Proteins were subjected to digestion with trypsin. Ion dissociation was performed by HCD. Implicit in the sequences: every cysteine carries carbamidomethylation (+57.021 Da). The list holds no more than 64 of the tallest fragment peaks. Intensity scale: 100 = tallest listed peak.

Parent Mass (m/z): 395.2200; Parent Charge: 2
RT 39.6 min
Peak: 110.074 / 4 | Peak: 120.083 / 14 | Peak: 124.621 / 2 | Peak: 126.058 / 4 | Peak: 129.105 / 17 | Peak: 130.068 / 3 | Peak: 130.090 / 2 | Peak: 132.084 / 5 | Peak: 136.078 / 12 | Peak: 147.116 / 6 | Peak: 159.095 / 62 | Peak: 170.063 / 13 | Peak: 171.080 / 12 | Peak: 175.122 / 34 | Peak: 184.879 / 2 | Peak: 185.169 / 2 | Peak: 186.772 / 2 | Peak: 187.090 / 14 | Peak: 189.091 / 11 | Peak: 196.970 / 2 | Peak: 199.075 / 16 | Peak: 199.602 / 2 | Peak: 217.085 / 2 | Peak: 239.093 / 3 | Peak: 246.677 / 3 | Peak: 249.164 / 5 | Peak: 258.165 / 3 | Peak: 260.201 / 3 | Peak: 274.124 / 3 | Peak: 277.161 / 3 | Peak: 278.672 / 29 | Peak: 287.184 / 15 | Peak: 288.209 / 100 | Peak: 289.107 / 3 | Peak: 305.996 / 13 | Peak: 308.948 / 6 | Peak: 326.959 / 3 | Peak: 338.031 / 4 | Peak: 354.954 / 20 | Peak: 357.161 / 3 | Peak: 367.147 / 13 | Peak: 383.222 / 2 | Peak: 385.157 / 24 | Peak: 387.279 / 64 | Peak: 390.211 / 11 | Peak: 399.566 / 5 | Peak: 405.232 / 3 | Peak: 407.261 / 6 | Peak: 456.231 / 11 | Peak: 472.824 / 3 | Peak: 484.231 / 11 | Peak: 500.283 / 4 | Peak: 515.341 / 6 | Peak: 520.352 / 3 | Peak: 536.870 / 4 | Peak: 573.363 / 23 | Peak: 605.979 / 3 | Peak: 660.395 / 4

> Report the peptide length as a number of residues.
6 residues long.

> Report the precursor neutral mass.
(m/z − 1.00728) × 2 = 788.425 Da.

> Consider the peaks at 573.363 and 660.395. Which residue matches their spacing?
The gap amounts to 87.032; the matching residue is serine (S) at residue mass 87.032.

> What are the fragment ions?
  175.122 y1
  288.209 y2
  387.279 y3
  573.363 y4
  287.184 y4^2
  660.395 y5
  217.085 b2
  278.672 y4-NH3^2
  199.075 b2-H2O
  385.157 b3-H2O
  484.231 b4-H2O
  189.091 a2
  274.124 internal-SW
  159.095 immonium W

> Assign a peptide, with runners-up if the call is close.
ESWVLR
Estimated confidence: 0.99

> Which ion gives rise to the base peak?
That peak, m/z 288.209, is y2: the last 2 residues (LR), charge 1+.

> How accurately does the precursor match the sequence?
m/z (calc) = 395.2163; error = +9.3 ppm.

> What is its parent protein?
GTPase IMAP family member 8 (GIMAP8, Q8ND71), residues 52 to 57.

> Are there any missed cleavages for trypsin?
There are none.